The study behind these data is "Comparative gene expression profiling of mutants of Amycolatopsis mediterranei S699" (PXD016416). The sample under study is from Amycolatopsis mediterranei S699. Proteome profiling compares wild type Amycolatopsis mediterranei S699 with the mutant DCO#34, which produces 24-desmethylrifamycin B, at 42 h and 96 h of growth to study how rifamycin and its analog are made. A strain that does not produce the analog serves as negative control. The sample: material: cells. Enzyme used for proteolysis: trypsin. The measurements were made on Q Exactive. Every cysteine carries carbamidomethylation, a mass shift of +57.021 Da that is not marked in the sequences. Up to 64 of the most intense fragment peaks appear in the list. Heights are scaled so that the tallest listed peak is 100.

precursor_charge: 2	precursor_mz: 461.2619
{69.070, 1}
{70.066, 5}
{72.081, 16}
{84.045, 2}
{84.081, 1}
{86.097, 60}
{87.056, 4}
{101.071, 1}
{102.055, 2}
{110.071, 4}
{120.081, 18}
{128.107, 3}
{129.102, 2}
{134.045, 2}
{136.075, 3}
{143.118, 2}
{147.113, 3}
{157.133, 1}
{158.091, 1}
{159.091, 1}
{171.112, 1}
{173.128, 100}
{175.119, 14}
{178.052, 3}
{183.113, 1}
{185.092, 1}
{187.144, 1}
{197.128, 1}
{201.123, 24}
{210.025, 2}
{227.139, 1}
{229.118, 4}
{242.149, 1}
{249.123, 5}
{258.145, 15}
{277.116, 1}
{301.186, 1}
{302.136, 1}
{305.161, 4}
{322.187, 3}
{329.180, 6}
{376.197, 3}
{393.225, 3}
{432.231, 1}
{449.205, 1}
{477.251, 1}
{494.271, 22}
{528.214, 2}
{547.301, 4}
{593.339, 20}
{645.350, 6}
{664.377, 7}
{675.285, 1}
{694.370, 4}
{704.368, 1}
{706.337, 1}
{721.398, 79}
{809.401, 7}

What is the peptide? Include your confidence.
- SLGAVTAFR (99%)

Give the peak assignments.
72.081: Imm-V | 86.097: Imm-L/I | 120.081: Imm-F | 143.118: LG-CO internal | 158.091: y1-NH3 | 171.112: LG internal | 173.128: a2 | 175.119: y1 | 183.113: b2-H2O | 201.123: b2 | 242.149: LGA internal | 258.145: b3 | 301.186: a4 | 305.161: y2-NH3 | 322.187: y2 | 329.180: b4 | 376.197: y3-NH3 | 393.225: y3 | 494.271: y4 | 593.339: y5 | 664.377: y6 | 704.368: y7-NH3 | 721.398: y7

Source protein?
Methyltransferase type 11 domain-containing protein (RAM_00600, A0A9R0NQ81), residues 279 to 287.